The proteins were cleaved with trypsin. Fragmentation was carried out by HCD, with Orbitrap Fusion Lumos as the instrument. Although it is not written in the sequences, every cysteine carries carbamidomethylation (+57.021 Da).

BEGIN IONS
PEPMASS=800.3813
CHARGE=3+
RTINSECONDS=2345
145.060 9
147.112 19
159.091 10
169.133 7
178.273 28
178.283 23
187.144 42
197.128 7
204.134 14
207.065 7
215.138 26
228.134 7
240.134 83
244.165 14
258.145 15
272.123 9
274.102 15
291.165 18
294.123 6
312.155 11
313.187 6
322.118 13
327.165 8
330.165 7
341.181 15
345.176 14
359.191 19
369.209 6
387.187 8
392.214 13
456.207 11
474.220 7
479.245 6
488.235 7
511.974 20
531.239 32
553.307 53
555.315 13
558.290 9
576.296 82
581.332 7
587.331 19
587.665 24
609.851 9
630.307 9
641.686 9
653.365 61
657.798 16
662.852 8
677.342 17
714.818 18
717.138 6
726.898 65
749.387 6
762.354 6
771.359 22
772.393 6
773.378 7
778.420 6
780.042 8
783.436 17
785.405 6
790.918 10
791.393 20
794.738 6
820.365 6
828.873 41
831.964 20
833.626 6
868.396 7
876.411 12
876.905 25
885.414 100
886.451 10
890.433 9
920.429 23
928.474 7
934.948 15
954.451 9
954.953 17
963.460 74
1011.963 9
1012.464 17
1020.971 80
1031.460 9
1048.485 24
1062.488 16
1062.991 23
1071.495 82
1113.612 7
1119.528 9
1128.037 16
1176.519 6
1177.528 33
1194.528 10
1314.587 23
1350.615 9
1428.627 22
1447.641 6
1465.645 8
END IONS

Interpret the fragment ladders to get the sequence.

Given a precursor m/z of 800.3813 and a charge of 3+, the neutral mass equals 2398.122 Da.

y series (read from the C-terminus; start 19.018, water plus a proton):
y1 147.112: +128.094 = K
y2 204.134: +57.022 = G
y3 291.165: +87.031 = S
y4 392.214: +101.049 = T
y5 479.245: +87.031 = S
y6 576.296: +97.051 = P
y7 677.342: +101.046 = T
y8 791.393: +114.051 = N
y9 920.429: +129.036 = E
y10 1048.485: +128.056 = Q
y11 1177.528: +129.043 = E
y12 1314.587: +137.059 = H
y13 1428.627: +114.040 = N
Final y -> MH+: 970.50 = an unread stretch

Start at 1.007 (a proton) and follow the b series from the N-terminus:
b ion 145.060: +144.053 = a gap that may be G + S (this step gives no order)
b ion 258.145: +113.085 = L/I
b ion 359.191: +101.046 = T
b ion 474.220: +115.029 = D
b ion 531.239: +57.019 = G
b ion 630.307: +99.068 = V

Across the two ladders, b 630.307 to the complement of y 1428.627: 341.20 = an unread stretch

Together the steps give [144.053 Da]LTDGV[341.20 Da]NHEQENTPSTSGK, with each open stretch written as its mass. Mass does not tell L from I, so L stands for either.

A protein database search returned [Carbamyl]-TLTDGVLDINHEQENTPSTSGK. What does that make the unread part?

[Carbamyl]-T accounts for the 144.053 gap (calc. 144.053).
LDI accounts for the 341.20 gap (calc. 341.195).
Calculated mass 2398.125 Da; observed 2398.122 Da.

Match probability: 0.85
Assigned peaks:
* 145.060 = b1
* 147.112 = y1
* 187.144 = internal LT-CO
* 197.128 = internal LT-H2O
* 204.134 = y2
* 215.138 = internal LT
* 228.134 = internal IN
* 240.134 = b2-H2O
* 258.145 = b2
* 272.123 = internal DGV
* 274.102 = internal TDG
* 291.165 = y3
* 312.155 = internal LTD-H2O
* 330.165 = internal LTD
* 341.181 = b3-H2O
* 359.191 = b3
* 387.187 = internal LTDG
* 392.214 = y4
* 456.207 = b4-H2O
* 474.220 = b4
* 479.245 = y5
* 531.239 = b5
* 558.290 = y6-H2O
* 576.296 = y6
* 630.307 = b6
* 657.798 = y12²⁺
* 677.342 = y7
* 714.818 = y13²⁺
* 762.354 = y14-H2O²⁺
* 771.359 = y14²⁺
* 773.378 = y8-H2O
* 791.393 = y8
* 820.365 = y15-NH3²⁺
* 828.873 = y15²⁺
* 876.411 = y16-H2O²⁺
* 876.905 = y16-NH3²⁺
* 885.414 = y16²⁺
* 920.429 = y9
* 934.948 = y17²⁺
* 954.451 = y18-H2O²⁺
* 954.953 = y18-NH3²⁺
* 963.460 = y18²⁺
* 1011.963 = y19-H2O²⁺
* 1012.464 = y19-NH3²⁺
* 1020.971 = y19²⁺
* 1031.460 = y10-NH3
* 1048.485 = y10
* 1062.488 = y20-H2O²⁺
* 1062.991 = y20-NH3²⁺
* 1071.495 = y20²⁺
* 1119.528 = y21-NH3²⁺
* 1128.037 = y21²⁺
* 1177.528 = y11
* 1314.587 = y12
* 1428.627 = y13